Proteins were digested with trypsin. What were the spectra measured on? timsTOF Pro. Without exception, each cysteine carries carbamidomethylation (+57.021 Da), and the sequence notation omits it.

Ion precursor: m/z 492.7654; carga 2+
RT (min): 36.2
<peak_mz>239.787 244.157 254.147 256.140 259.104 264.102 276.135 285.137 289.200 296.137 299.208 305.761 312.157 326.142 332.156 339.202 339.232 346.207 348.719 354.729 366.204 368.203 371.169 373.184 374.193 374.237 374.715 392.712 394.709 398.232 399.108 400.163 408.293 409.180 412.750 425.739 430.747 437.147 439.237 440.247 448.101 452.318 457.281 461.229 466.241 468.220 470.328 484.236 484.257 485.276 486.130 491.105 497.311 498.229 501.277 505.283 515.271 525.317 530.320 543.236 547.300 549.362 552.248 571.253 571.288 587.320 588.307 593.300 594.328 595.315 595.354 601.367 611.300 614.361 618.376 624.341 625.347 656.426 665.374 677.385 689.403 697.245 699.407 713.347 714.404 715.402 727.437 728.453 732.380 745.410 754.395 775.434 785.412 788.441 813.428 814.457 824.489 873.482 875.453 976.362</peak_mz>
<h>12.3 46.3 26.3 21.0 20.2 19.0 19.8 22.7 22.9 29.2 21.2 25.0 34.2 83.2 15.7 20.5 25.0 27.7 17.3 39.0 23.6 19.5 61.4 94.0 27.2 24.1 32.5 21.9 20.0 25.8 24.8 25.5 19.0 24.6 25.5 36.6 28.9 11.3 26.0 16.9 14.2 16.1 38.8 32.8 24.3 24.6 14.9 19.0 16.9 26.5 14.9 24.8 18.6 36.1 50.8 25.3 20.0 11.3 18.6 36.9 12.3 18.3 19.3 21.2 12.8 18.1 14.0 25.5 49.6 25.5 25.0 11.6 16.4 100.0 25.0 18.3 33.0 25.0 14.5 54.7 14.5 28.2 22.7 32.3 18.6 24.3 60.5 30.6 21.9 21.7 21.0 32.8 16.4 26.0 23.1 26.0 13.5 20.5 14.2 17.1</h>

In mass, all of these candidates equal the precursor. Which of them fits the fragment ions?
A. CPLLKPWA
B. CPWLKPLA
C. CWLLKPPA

CPLLKPWA, option A.

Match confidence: 99%
Identified fragments: 276.135 y2, 346.207 b6-H2O++, 371.169 b3, 373.184 y3, 412.750 y7++, 439.237 b7-H2O++, 466.241 b4-H2O, 484.257 b4, 501.277 y4, 594.328 b5-H2O, 595.315 b5-NH3, 614.361 y5, 727.437 y6, 824.489 y7